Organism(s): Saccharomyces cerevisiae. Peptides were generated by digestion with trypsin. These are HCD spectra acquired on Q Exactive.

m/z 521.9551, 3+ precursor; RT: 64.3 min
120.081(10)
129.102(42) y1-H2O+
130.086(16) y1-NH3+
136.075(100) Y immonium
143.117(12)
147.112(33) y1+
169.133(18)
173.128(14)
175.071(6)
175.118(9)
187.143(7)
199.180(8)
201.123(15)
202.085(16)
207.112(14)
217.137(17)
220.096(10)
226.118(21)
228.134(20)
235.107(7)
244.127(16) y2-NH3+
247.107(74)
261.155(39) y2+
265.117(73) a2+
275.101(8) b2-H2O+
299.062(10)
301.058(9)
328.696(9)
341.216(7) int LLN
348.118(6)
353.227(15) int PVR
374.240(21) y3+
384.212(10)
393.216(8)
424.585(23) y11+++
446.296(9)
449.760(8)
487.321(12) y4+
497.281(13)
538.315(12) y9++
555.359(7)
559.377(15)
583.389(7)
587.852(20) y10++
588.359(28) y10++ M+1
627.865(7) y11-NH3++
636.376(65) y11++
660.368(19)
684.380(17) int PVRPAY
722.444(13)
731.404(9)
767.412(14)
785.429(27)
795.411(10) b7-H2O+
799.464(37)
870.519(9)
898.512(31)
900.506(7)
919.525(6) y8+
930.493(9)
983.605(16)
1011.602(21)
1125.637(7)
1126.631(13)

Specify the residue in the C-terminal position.
K = lysine.

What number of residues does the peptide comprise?
Residues: 13.

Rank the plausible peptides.
EYPVRPAYTLLNK
Reliability: 0.99
Alternatives: nothing close